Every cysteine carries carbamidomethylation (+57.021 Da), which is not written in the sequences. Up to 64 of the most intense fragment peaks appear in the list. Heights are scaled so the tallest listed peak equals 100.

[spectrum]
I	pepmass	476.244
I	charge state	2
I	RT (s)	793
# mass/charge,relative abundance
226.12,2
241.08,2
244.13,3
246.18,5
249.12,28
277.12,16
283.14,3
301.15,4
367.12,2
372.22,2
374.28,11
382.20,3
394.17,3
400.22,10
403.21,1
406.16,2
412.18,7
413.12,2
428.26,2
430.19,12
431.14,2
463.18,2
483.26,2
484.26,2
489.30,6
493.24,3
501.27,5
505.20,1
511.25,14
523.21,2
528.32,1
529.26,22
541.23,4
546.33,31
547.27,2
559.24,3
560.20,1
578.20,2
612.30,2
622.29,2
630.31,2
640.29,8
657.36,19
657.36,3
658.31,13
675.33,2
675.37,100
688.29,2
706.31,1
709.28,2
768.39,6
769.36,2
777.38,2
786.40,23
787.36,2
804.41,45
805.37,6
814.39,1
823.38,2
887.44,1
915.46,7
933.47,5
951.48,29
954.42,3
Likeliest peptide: FEEGDKVK 0.99
Modified residues: none
Elemental formula: C42H66N10O15
Calculated monoisotopic mass: 950.4709 Da
Cleavages seen: 7 of 7
Neutral mass: 950.473 Da
Termini: one end was not made by the enzyme
Residues whose order the peaks leave open: none
Interpreted peaks:
244.13 int. DK
246.18 y(2)
249.12 a(2)
277.12 b(2)
374.28 y(3)
400.22 int. GDKV
406.16 b(3)
430.19 int. EGDK
463.18 b(4)
489.30 y(4)
528.32 y(5)-H2O
546.33 y(5)
560.20 b(5)-H2O
578.20 b(5)
657.36 y(6)-H2O
675.37 y(6)
688.29 b(6)-H2O
706.31 b(6)
777.38 a(7)
786.40 y(7)-H2O
787.36 b(7)-H2O
804.41 y(7)
805.37 b(7)
951.48 prec

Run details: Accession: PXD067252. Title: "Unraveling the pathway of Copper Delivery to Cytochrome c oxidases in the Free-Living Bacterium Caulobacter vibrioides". Origin (species): Caulobacter vibrioides NA1000. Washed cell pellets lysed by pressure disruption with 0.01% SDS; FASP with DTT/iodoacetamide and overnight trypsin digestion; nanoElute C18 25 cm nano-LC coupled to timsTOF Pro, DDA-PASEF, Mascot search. Proteins were cut into peptides with trypsin. Spectra from timsTOF Pro.